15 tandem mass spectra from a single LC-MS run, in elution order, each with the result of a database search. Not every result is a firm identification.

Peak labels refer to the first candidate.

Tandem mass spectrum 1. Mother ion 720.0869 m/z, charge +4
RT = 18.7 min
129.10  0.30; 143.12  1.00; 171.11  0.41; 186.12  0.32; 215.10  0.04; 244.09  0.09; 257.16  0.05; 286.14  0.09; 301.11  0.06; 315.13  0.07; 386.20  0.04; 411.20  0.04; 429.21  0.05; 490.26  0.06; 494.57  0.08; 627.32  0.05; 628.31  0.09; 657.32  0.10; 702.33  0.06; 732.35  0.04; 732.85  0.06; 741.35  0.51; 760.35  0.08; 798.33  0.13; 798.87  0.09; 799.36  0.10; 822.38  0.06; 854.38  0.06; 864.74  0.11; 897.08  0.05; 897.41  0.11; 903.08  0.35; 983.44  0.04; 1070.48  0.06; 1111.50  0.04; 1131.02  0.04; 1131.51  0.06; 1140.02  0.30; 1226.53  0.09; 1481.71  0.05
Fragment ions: 490.26 (y4), 627.32 (y5 +H), 1070.48 (y9), 628.31 (y11^2+ +GK), 1481.71 (y13 +PE), 741.35 (y13^2+), 494.57 (y13^3+), 798.87 (y14^2+ +D), 1140.02 (y21^2+), 760.35 (y21^3+), 864.74 (y25^3+), 903.08 (y26^3+ +D), 702.33 (y27^4+ +V), 171.11 (b2 +AV), 286.14 (b3 +D), 129.10 (y1-H2O), 257.16 (y2-H2O), 386.20 (y3-NH3), 732.35 (y13-H2O^2+), 732.85 (y13-NH3^2+), 854.38 (y15-NH3^2+), 1131.02 (y21-H2O^2+), 1131.51 (y21-NH3^2+), 143.12 (a2), 186.12 (int(GK)), 215.10 (int(VD)), 244.09 (int(QD)), 301.11 (int(DGAG)), 315.13 (int(AQD))
Possible identities: {"AVDGAGKPGAEEAQDPEGKGEQEHSQQK": 0.90}
Mods: none
Precursor error: +0.4 ppm
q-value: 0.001
Neutral mass: 2876.318 Da
Termini: one end was not made by the enzyme

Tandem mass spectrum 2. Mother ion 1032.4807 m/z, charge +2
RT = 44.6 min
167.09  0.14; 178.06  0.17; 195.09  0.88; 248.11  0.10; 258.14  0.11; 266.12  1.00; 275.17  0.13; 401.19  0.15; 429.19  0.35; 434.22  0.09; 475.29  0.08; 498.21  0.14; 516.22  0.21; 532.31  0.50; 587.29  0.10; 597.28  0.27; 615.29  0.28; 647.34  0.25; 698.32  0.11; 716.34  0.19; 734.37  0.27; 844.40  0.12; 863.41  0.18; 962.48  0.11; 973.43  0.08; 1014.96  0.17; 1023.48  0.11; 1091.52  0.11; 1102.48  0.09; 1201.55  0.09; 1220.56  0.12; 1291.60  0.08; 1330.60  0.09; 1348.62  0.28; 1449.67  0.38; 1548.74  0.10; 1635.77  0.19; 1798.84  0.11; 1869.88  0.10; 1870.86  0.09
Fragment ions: 275.17 (y2 +QK), 475.29 (y4 +SL), 532.31 (y5 +G), 647.34 (y6 +S[+27.9949]), 734.37 (y7 +S), 863.41 (y8 +E), 962.48 (y9 +V), 1091.52 (y10 +E), 1220.56 (y11 +E), 1291.60 (y12 +A), 1348.62 (y13 +G), 1449.67 (y14 +T), 1548.74 (y15 +V), 1635.77 (y16 +S), 1798.84 (y17 +Y), 1869.88 (y18 +A), 195.09 (b2 +GH), 266.12 (b3 +A), 429.19 (b4 +Y), 516.22 (b5 +S), 615.29 (b6 +V), 716.34 (b7 +T), 844.40 (b9 +GA), 973.43 (b10 +E), 1102.48 (b11 +E), 1201.55 (b12 +V), 1330.60 (b13 +E), 258.14 (y2-NH3), 248.11 (b3-H2O), 498.21 (b5-H2O), 597.28 (b6-H2O), 698.32 (b7-H2O), 167.09 (a2), 401.19 (a4), 587.29 (a6), 1023.48 (prec-H2O^2+)
Possible identities: {"GHAYSVTGAEEVESS[+27.9949]GSLQK": 0.85}
Mods: formylation on S15
Precursor error: +1.2 ppm
Neutral mass: 2062.947 Da

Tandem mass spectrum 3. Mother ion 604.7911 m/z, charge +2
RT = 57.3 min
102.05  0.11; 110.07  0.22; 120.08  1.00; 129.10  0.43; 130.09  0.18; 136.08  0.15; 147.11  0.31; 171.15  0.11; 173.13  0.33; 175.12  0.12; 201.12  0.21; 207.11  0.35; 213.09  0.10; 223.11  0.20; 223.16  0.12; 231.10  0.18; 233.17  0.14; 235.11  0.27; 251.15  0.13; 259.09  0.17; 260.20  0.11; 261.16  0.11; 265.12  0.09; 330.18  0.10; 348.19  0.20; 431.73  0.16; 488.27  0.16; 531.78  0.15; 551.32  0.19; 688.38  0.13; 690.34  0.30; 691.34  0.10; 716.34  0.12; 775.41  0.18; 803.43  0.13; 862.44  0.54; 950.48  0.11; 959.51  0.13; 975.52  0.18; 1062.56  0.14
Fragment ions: 147.11 (y1 +K), 261.16 (y3 +GG), 348.19 (y4 +S), 690.34 (y7 +NDI), 803.43 (y8 +I), 259.09 (b2 +EE), 129.10 (y1-H2O), 130.09 (y1-NH3), 330.18 (y4-H2O), 102.05 (a1), 231.10 (a2), 120.08 (imm. F)
Possible identities: {"EEFINDISGGK": 0.99}
Mods: none
Precursor error: -3.7 ppm
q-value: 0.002
Neutral mass: 1207.568 Da

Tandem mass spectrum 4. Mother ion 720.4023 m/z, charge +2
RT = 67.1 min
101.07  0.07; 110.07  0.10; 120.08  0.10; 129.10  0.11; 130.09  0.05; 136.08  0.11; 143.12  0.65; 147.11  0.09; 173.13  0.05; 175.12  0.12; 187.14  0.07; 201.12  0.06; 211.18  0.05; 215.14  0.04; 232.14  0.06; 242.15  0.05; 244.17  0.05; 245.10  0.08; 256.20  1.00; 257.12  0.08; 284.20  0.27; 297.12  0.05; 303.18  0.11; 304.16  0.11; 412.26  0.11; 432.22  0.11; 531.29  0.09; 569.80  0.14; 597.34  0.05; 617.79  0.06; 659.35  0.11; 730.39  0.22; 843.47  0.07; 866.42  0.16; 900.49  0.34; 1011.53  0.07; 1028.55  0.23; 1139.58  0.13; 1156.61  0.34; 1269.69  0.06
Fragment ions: 175.12 (y1 +R), 232.14 (y2 +G), 303.18 (y3 +A), 432.22 (y4 +E), 531.29 (y5 +V), 659.35 (y6 +Q), 730.39 (y7 +A), 843.47 (y8 +L), 900.49 (y9 +G), 1028.55 (y10 +Q), 1156.61 (y11 +Q), 1269.69 (y12 +L), 284.20 (b2 +[+57.0215]-LL), 412.26 (b3 +Q), 597.34 (b5 +QG), 1011.53 (y10-NH3), 1139.58 (y11-NH3), 569.80 (y11-H2O^2+), 143.12 (a1), 256.20 (a2), 242.15 (int(LQ)), 257.12 (int(QQ)), 101.07 (imm. Q)
Possible identities: {"[+57.0215]-LLQQGLAQVEAGR": 0.85}
Mods: carbamidomethylation on the N-terminus
Precursor error: +0.6 ppm
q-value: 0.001
Neutral mass: 1438.790 Da

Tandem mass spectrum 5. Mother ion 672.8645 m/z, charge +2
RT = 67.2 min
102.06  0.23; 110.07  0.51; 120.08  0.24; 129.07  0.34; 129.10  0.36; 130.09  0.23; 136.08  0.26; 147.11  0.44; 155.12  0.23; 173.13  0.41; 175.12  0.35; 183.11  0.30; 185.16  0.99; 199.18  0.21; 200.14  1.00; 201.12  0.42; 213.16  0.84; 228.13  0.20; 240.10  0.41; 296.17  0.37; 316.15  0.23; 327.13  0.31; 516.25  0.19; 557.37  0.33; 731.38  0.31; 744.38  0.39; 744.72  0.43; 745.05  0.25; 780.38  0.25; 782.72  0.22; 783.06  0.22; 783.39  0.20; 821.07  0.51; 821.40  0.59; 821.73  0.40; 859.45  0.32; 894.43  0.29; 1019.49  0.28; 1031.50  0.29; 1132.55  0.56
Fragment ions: 147.11 (y1 +K), 731.38 (y6), 859.45 (y7 +Q), 1019.49 (y8 +C[+57.0215]), 1132.55 (y9 +L), 213.16 (b2 +LV), 129.10 (y1-H2O), 130.09 (y1-NH3), 185.16 (a2), 102.06 (imm. E)
Possible identities: {"LVLC[+57.0215]QVN[+0.9840]EIQK": 0.55, "LVLC[+57.0215]QVNEIQ[+0.9840]K": 0.35, "LVLC[+57.0215]Q[+0.9840]VNEIQK": 0.05}
Neutral mass: 1343.714 Da

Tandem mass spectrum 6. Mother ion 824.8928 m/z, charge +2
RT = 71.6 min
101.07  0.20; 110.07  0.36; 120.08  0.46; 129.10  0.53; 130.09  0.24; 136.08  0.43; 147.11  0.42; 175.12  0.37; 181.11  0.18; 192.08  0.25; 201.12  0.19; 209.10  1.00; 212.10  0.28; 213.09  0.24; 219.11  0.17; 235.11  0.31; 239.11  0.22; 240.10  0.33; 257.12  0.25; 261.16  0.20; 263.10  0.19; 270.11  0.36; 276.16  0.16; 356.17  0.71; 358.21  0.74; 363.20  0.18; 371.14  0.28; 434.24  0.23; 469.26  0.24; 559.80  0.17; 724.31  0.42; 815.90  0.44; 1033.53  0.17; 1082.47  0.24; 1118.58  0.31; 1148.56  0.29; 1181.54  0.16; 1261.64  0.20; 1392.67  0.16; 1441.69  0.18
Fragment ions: 175.12 (y1 +R), 363.20 (y3 +ST), 434.24 (y4 +A), 1033.53 (y9), 1148.56 (y10 +D), 1261.64 (y11 +L), 1392.67 (y12 +M), 257.12 (b2 +QQ), 239.11 (b2-H2O), 240.10 (b2-NH3), 371.14 (b3-NH3), 101.07 (a1), 815.90 (prec-H2O^2+)
Possible identities: {"QQMLDQ[+0.9840]DELLASTR": 0.90}
Mods: deamidation on Q6
Precursor error: -3.9 ppm
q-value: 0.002
Neutral mass: 1647.771 Da

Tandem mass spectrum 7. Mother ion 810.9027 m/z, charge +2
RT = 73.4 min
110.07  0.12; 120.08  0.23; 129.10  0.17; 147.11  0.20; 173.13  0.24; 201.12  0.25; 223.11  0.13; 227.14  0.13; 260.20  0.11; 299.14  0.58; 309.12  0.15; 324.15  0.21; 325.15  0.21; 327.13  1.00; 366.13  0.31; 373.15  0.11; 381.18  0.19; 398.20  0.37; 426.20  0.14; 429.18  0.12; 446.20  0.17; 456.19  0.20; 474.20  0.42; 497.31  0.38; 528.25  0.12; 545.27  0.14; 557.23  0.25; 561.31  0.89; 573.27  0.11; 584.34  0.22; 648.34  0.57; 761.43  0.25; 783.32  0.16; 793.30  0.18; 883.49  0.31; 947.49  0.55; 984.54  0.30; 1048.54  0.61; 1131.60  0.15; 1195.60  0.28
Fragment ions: 147.11 (y1 +K), 260.20 (y2 +I), 561.31 (y5 +P[+15.9949]GM), 648.34 (y6 +S), 761.43 (y7 +I), 947.49 (y9 +GE), 1048.54 (y10 +T), 1195.60 (y11 +F), 201.12 (b2 +VT), 426.20 (b5 +N[-17.0265]GA), 573.27 (b6 +F), 129.10 (y1-H2O), 173.13 (a2), 398.20 (a5), 545.27 (a6), 327.13 (int(TN[-17.0265]GA)), 373.15 (int(N[-17.0265]GAF)), 120.08 (imm. F)
Possible identities: {"VTN[-17.0265]GAFTGEISP[+15.9949]GMIK": 0.65, "VTN[-17.0265]GAFTGEISPGM[+15.9949]IK": 0.10}
Neutral mass: 1619.791 Da

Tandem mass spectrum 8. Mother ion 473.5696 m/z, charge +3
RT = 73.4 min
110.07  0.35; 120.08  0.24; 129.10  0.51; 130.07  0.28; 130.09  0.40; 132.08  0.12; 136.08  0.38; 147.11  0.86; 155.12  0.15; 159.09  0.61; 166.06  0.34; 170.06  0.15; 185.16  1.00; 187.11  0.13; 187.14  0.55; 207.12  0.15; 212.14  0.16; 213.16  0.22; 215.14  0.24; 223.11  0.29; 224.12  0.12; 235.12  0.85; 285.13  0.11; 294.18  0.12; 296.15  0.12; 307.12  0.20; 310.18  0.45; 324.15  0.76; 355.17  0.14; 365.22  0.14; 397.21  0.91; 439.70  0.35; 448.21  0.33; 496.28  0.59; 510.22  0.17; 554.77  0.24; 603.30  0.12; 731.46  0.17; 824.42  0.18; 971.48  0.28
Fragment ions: 147.11 (y1 +K), 310.18 (y2 +Y), 397.21 (y3 +S), 496.28 (y4 +V), 324.15 (b2 +WH), 510.22 (b3 +W), 129.10 (y1-H2O), 130.09 (y1-NH3), 296.15 (a2), 185.16 (int(LV-CO)), 187.11 (int(VS)), 213.16 (int(LV)), 110.07 (imm. H), 136.08 (imm. Y), 159.09 (imm. W)
Possible identities: {"WHWSSGS[-18.0106]LVSYK": 0.30, "WHWS[-18.0106]SGSLVSYK": 0.30, "WHWSS[-18.0106]GSLVSYK": 0.30}
Neutral mass: 1417.687 Da

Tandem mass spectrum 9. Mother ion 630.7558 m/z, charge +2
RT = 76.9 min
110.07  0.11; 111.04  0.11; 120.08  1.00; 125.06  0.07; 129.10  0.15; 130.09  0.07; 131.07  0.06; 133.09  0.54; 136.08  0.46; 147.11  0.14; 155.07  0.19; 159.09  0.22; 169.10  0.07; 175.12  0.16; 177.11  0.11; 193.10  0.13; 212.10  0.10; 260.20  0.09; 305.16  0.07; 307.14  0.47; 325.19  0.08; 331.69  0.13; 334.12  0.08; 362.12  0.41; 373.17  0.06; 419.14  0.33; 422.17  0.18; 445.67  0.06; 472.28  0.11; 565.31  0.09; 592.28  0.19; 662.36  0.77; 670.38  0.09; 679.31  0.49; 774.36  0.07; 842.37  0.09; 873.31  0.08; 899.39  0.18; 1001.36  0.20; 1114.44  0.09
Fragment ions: 147.11 (y1 +K), 307.14 (y2 +C[+57.0215]), 422.17 (y3 +D), 592.28 (y5 +GL), 679.31 (y6 +S), 842.37 (y7 +Y), 899.39 (y8 +G), 362.12 (b3 +C[+39.9949]AF), 419.14 (b4 +G), 129.10 (y1-H2O), 130.09 (y1-NH3), 334.12 (a3), 373.17 (int(SGLD)), 120.08 (imm. F), 136.08 (imm. Y)
Possible identities: {"C[+39.9949]AFGYSGLDC[+57.0215]K": 0.70}
Neutral mass: 1259.497 Da

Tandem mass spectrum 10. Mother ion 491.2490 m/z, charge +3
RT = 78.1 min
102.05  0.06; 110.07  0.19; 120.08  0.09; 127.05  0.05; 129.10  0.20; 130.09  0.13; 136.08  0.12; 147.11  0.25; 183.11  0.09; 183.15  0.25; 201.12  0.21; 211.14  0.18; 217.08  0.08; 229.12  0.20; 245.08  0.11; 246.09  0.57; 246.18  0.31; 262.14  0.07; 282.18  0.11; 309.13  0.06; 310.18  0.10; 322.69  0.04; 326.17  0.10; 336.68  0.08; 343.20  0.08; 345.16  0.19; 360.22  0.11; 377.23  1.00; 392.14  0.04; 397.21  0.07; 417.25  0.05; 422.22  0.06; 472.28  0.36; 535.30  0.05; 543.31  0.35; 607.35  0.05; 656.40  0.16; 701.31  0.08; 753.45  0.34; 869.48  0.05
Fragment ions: 147.11 (y1 +K), 310.18 (y2 +Y), 701.31 (y5 +FDE), 309.13 (b2 +[+57.0215]-NH), 422.22 (b3 +L), 535.30 (b4 +L), 336.68 (b5^2+ +H), 129.10 (y1-H2O), 130.09 (y1-NH3), 102.05 (imm. E), 110.07 (imm. H), 120.08 (imm. F), 136.08 (imm. Y)
Possible identities: {"[+57.0215]-NHLLHVFDEYK": 0.50, "NH[+57.0215]LLHVFDEYK": 0.20}
Neutral mass: 1470.725 Da

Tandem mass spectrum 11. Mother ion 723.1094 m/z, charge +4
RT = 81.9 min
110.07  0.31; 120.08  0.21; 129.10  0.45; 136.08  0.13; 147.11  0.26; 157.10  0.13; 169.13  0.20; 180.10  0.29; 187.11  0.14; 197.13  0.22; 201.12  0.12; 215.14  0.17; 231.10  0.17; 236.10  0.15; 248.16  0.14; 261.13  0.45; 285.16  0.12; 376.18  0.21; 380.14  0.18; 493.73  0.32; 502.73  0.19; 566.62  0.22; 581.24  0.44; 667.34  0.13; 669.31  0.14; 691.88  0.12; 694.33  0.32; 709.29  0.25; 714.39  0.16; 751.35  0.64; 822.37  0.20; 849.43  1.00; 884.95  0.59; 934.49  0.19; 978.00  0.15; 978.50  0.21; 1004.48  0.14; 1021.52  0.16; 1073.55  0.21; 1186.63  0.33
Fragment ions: 147.11 (y1 +K), 248.16 (y2 +T), 849.43 (y14^2+), 566.62 (y14^3+), 884.95 (y15^2+ +A), 934.49 (y16^2+ +V), 978.00 (y17^2+ +S), 1021.52 (y18^2+ +S), 581.24 (b6), 694.33 (b7 +L), 751.35 (b8 +G), 376.18 (b8^2+), 129.10 (y1-H2O), 502.73 (b11-H2O^2+), 187.11 (int(SV)), 197.13 (int(LT-H2O)), 215.14 (int(LT)), 110.07 (imm. H), 120.08 (imm. F), 978.50 (y17^2+ 13C)
Possible identities: {"[+57.0215]-GGHSGQLGPSSVAPSFRPEDELEHLTK": 0.15, "GGH[+57.0215]SGQLGPSSVAPSFRPEDELEHLTK": 0.15}
Neutral mass: 2888.408 Da

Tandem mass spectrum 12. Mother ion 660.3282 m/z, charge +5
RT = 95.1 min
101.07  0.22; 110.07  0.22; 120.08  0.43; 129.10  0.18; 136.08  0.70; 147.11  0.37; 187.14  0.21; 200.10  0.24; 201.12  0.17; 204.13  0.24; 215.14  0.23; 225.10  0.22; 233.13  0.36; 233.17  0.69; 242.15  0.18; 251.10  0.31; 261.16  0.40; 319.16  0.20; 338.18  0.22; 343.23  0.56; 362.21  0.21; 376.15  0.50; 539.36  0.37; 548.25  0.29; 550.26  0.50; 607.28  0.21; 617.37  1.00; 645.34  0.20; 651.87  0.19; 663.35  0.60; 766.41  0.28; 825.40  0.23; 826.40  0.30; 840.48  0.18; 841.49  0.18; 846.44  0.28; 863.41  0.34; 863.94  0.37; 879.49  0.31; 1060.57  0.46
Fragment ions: 147.11 (y1 +K), 863.94 (y14^2+), 225.10 (b2 +HS), 338.18 (b3 +L), 550.26 (b5 +PD), 663.35 (b6 +L), 129.10 (y1-H2O), 645.34 (b6-H2O), 242.15 (int(GAL)), 376.15 (int(PYD)), 101.07 (imm. Q), 110.07 (imm. H), 136.08 (imm. Y)
Possible identities: {"HSLPDLPYDYGALEPHINAQIM[+15.9949]QLH[+57.0215]HSK": 0.10, "HSLPDLPYDYGALEPHINAQIM[+15.9949]QLHH[+57.0215]SK": 0.10, "HSLPDLPYDYGALEPH[+57.0215]INAQIM[+15.9949]QLHHSK": 0.10}
Neutral mass: 3296.605 Da

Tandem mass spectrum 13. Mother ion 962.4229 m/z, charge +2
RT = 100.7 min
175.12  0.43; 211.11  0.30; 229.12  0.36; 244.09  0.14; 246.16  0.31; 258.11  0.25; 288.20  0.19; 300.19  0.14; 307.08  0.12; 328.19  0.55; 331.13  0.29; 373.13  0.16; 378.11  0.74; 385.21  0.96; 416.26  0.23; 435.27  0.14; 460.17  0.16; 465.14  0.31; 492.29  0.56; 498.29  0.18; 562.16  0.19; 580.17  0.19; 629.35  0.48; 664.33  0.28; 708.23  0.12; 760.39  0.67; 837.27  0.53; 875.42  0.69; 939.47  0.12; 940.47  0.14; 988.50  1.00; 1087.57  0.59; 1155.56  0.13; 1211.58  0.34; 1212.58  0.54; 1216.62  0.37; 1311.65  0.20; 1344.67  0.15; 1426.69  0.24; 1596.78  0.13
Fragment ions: 175.12 (y1 +R), 288.20 (y2 +L), 435.27 (y3 +F), 492.29 (y4 +G), 629.35 (y5 +H), 760.39 (y6 +M), 875.42 (y7 +D), 988.50 (y8 +L), 1087.57 (y9 +V), 1216.62 (y10 +E), 1344.67 (y11 +Q), 307.08 (b2 +C[+39.9949]Y), 378.11 (b3 +A), 465.14 (b4 +S), 580.17 (b5 +D), 708.23 (b6 +Q), 837.27 (b7 +E), 664.33 (y11-NH3^2+), 562.16 (b5-H2O), 211.11 (int(EV-H2O)), 229.12 (int(EV)), 244.09 (int(DQ)), 258.11 (int(QE)), 328.19 (int(VLD)), 331.13 (int(SDQ)), 373.13 (int(DQE)), 460.17 (int(SDQE))
Possible identities: {"C[+39.9949]YASDQEVLDMHGFLR": 0.75}
Neutral mass: 1922.831 Da

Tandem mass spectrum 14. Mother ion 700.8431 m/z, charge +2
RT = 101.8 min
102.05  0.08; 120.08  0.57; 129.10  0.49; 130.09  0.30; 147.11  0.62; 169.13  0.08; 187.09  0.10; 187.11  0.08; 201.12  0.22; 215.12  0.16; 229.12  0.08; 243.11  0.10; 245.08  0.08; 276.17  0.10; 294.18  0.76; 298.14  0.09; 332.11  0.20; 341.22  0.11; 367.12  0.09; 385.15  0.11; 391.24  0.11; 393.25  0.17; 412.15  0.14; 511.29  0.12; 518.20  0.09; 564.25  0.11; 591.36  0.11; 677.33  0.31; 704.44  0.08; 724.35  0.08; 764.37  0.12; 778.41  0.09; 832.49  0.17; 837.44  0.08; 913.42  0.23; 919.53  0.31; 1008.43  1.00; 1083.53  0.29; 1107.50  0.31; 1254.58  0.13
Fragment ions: 147.11 (y1 +K), 294.18 (y2 +F), 393.25 (y3 +V), 724.35 (y6 +SED), 837.44 (y7 +L), 564.25 (b5), 677.33 (b6 +L), 764.37 (b7 +S), 1008.43 (b9 +ED), 1107.50 (b10 +V), 1254.58 (b11 +F), 129.10 (y1-H2O), 130.09 (y1-NH3), 276.17 (y2-H2O), 243.11 (b2-H2O), 201.12 (int(LS)), 245.08 (int(ED)), 332.11 (int(SED)), 102.05 (imm. E), 120.08 (imm. F)
Possible identities: {"M[+15.9949]LS[-18.0106]SFLSEDVFK": 0.40, "M[+15.9949]LSS[-18.0106]FLSEDVFK": 0.35}
Neutral mass: 1399.672 Da

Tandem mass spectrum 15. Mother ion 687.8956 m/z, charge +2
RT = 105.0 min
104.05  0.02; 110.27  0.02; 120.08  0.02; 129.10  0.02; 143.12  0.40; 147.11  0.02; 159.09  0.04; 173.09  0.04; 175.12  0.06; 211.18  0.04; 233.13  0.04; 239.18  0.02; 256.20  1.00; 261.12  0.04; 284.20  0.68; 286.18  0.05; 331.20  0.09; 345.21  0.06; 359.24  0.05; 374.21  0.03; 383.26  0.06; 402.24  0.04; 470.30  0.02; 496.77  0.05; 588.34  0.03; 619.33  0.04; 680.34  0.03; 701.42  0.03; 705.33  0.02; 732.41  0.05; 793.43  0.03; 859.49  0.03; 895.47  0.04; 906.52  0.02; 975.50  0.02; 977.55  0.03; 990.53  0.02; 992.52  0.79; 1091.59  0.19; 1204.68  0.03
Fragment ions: 175.12 (y1 +R), 359.24 (y3 +AI), 619.33 (y5 +ME), 732.41 (y6 +L), 895.47 (y7 +Y), 992.52 (y8 +P), 496.77 (y8^2+), 1091.59 (y9 +V), 1204.68 (y10 +L), 284.20 (b2 +[+57.0215]-LL), 383.26 (b3 +V), 975.50 (y8-NH3), 143.12 (a1), 256.20 (a2), 233.13 (int(PY-CO)), 261.12 (int(PY)), 374.21 (int(PYL)), 705.33 (int(PYLMEA)), 104.05 (imm. M)
Possible identities: {"[+57.0215]-LLVPYLMEAIR": 0.85}
Mods: carbamidomethylation on the N-terminus
Precursor error: +1.9 ppm
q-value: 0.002
Neutral mass: 1373.777 Da

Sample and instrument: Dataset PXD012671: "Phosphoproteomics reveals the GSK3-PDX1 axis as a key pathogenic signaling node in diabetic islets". The study covers Homo sapiens and Mus musculus. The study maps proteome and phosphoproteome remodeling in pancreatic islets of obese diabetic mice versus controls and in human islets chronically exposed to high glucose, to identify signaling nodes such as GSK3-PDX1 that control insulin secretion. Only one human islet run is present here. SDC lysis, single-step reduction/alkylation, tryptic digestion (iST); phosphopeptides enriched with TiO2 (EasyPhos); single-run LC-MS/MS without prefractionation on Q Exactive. Sample details: material: pancreatic islets. Digest: trypsin. These are HCD spectra acquired on Q Exactive.